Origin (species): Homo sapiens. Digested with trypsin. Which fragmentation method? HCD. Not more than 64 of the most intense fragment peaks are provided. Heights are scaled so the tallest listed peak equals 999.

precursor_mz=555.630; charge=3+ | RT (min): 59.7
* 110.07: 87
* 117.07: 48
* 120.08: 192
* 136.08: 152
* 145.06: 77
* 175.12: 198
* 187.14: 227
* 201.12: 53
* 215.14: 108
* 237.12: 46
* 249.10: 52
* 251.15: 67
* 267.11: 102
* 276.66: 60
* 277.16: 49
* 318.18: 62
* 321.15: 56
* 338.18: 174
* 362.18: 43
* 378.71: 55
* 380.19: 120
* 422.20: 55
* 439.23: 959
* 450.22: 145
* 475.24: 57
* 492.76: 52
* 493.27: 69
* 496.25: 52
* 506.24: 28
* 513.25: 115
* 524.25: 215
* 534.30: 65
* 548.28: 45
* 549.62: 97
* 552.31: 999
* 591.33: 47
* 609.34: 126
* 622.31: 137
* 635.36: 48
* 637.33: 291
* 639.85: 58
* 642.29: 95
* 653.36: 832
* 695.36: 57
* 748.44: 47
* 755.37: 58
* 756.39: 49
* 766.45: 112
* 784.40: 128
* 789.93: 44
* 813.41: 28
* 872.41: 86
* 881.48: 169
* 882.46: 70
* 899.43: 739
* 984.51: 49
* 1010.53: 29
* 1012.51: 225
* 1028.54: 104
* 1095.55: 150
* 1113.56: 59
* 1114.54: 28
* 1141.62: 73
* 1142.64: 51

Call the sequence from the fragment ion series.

The precursor appears at m/z 555.630 with charge 3+; its neutral mass is 1663.868 Da.

We read the y series from the C-terminus, starting from water plus a proton (19.018):
y1 175.12: +156.10 = R
y2 338.18: +163.06 = Y
y3 439.23: +101.05 = T
y4 552.31: +113.08 = L/I
y5 653.36: +101.05 = T
y6 766.45: +113.09 = L/I
y7 881.48: +115.03 = tentatively D
y8 1028.54: +147.06 = F
y9 1141.62: +113.08 = L/I
The whole peptide (MH+) lies 523.26 above the last y ion, matching a stretch of undetermined residues

Stepping through the b ions from the N-terminus, beginning from a proton (1.007):
b2 145.06: +144.05 = a gap (could be G + S, in either order)
b(n) 524.25: +379.19 = a stretch of undetermined residues
b(n) 637.33: +113.08 = L/I
b(n) 784.40: +147.07 = F
b(n) 899.43: +115.03 = tentatively D
b(n) 1012.51: +113.08 = L/I
b(n) 1113.56: +101.05 = T

The steps fix <gap 144.05><gap 379.19>LF<gap 115.03>LTLTYR, where a mass stands for residues that they leave open. Leu and Ile weigh the same, so both are written L.

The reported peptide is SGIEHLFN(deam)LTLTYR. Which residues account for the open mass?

Gap 144.05 -> SG (144.053)
Gap 379.19 -> IEH (379.186)
Gap 115.03 -> N(deam) (115.027)
Total: 1663.857 Da calculated, 1663.868 Da from the precursor.

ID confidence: high
Fragment matches: 175.12 (y1), 338.18 (y2), 439.23 (y3), 552.31 (y4), 276.66 (y4++), 653.36 (y5), 766.45 (y6), 881.48 (y7), 1028.54 (y8), 1141.62 (y9), 639.85 (y10++), 145.06 (b2), 524.25 (b5), 637.33 (b6), 784.40 (b7), 899.43 (b8), 450.22 (b8++), 1012.51 (b9), 1113.56 (b10), 321.15 (y2-NH3), 422.20 (y3-NH3), 635.36 (y5-H2O), 318.18 (y5-H2O++), 748.44 (y6-H2O), 1010.53 (y8-H2O), 695.36 (y11-H2O++), 506.24 (b5-H2O), 1095.55 (b10-H2O), 548.28 (b10-H2O++), 117.07 (a2), 496.25 (a5), 609.34 (a6), 984.51 (a9), 549.62 (precursor-H2O+++), 187.14 (internal-LT-CO), 215.14 (internal-LT), 249.10 (internal-EH-H2O), 251.15 (internal-HL), 267.11 (internal-EH), 362.18 (internal-IEH-H2O), 380.19 (internal-IEH), 513.25 (internal-HLFN(deam)), 110.07 (immonium H), 120.08 (immonium F), 136.08 (immonium Y)